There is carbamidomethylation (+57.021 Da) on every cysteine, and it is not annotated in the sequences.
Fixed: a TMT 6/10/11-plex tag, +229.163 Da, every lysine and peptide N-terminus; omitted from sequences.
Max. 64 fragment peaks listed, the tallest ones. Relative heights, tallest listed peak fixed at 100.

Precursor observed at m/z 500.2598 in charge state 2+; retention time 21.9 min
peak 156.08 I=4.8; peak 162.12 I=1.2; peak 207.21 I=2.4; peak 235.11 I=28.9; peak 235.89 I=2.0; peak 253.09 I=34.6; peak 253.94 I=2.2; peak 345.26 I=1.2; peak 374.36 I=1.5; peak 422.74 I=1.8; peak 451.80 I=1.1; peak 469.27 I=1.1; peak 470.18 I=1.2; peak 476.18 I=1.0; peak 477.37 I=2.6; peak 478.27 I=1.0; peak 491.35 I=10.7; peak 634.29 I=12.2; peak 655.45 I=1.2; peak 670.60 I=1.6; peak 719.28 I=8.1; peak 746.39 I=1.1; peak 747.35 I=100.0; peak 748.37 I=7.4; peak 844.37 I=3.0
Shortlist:
#1 DMTGLPH [0.99]
Chemical formula: C40[13C]4H71N10[15N]O13S; Calculated monoisotopic mass: 998.5058 Da; Mass error: -0.8 ppm; Matched intensity: 90%; Backbone bonds with an ion: 4 of 6; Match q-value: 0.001; Observed mass: 998.505 Da
Fragment ions:
peak 156.08 I=4.8 y1; peak 162.12 I=1.2 ?; peak 207.21 I=2.4 ?; peak 235.11 I=28.9 y2-H2O; peak 235.89 I=2.0 ?; peak 253.09 I=34.6 y2; peak 253.94 I=2.2 ?; peak 345.26 I=1.2 ?; peak 374.36 I=1.5 ?; peak 422.74 I=1.8 ?; peak 451.80 I=1.1 ?; peak 469.27 I=1.1 ?; peak 470.18 I=1.2 ?; peak 476.18 I=1.0 b2; peak 477.37 I=2.6 ?; peak 478.27 I=1.0 ?; peak 491.35 I=10.7 parent-H2O 2+; peak 634.29 I=12.2 b4; peak 655.45 I=1.2 ?; peak 670.60 I=1.6 ?; peak 719.28 I=8.1 a5; peak 746.39 I=1.1 ?; peak 747.35 I=100.0 b5; peak 748.37 I=7.4 b5 isotope; peak 844.37 I=3.0 b6

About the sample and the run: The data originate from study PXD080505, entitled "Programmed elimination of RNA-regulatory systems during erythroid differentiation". The study's record names Homo sapiens and Mus musculus. Experimental condition: material: sorted blood reticulocytes; method: TMT multiplexed, SPS-MS3 with FAIMS; fraction: BPRP fraction 10. Digestion protease: trypsin. For these spectra the fragmentation method was CID. The fragment scans are low resolution (about ±0.5 m/z).